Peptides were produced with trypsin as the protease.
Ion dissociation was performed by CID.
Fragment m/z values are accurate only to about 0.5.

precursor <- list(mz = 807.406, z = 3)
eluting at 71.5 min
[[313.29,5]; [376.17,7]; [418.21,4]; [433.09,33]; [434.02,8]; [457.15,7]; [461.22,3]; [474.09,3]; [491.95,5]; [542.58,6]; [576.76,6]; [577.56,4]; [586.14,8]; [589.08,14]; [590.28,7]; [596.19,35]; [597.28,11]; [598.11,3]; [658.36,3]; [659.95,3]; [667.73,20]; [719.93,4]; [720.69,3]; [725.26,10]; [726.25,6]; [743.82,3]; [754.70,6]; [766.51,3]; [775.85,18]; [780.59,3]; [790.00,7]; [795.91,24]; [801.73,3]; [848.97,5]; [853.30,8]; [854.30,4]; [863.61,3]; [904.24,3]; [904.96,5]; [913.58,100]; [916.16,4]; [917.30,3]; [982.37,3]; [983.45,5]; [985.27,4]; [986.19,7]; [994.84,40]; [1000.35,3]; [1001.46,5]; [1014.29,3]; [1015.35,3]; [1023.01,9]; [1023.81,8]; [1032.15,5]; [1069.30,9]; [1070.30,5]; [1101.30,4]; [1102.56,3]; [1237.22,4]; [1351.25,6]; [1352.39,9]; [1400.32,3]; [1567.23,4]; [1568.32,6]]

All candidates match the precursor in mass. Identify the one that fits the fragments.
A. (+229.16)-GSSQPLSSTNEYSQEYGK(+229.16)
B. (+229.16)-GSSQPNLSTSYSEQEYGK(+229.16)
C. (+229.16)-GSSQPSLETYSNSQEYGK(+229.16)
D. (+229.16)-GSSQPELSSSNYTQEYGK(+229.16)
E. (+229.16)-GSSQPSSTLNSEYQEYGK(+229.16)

B, namely (+229.16)-GSSQPNLSTSYSEQEYGK(+229.16).

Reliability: 99%
Matched peaks:
- y1+, 376.17
- y3+, 596.19
- y4+, 725.26
- y5+, 853.30
- y7+, 1069.30
- b3+, 461.22
- b4+, 589.08
- b7+, 913.58
- b8+, 1000.35
- b9+, 1101.30
- b12++, 719.93
- b16++, 994.84
- b17++, 1023.01
- b8-NH3+, 983.45
- y2+ or a3+, 433.09
- b10-H2O++ or b10-NH3++, 586.14
- b11-H2O++ or b11-NH3++, 667.73
- b13-H2O++ or b13-NH3++, 775.85
- b4+ 13C, 590.28
- y3+ 13C, 597.28
- y4+ 13C, 726.25
- y5+ 13C, 854.30
- y7+ 13C, 1070.30